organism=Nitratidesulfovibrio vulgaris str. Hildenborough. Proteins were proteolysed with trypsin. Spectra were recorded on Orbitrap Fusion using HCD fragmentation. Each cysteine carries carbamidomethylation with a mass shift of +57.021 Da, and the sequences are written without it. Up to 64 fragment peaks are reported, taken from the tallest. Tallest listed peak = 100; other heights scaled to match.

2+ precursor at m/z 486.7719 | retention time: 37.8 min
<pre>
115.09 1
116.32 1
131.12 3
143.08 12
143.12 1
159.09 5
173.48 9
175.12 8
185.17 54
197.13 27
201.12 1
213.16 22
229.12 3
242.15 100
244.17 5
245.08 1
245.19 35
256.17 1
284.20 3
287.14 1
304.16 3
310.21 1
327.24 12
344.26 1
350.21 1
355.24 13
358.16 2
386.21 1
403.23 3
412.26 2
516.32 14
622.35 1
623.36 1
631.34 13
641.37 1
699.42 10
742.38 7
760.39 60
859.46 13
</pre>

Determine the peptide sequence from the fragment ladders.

The precursor has m/z 486.7719 and charge 2+, which gives a neutral mass of 971.529 Da.

With water plus a proton (19.018) as the starting point, the y ladder from the C-terminus reads:
y1 175.12: +156.10 = R
y2 304.16: +129.04 = E
y3 403.23: +99.07 = V
y4 516.32: +113.09 = L/I
y5 631.34: +115.02 = D
y6 760.39: +129.05 = E
y7 859.46: +99.07 = V
The gap from the last y ion to the whole peptide (MH+) is 113.08, which corresponds to L/I

Matched peptide: LVEDLVER. Calculated mass: 971.529 Da. Telling L from I takes more than these masses.

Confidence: 99%
Fragment assignments: y1 at 175.12; y2 at 304.16; y3 at 403.23; y4 at 516.32; y5 at 631.34; y6 at 760.39; y7 at 859.46; b2 at 213.16; y2-NH3 at 287.14; y3-NH3 at 386.21; y6-H2O at 742.38; a2 at 185.17; internal VE-CO at 201.12; internal VE at 229.12; internal ED at 245.08; internal EDL at 358.16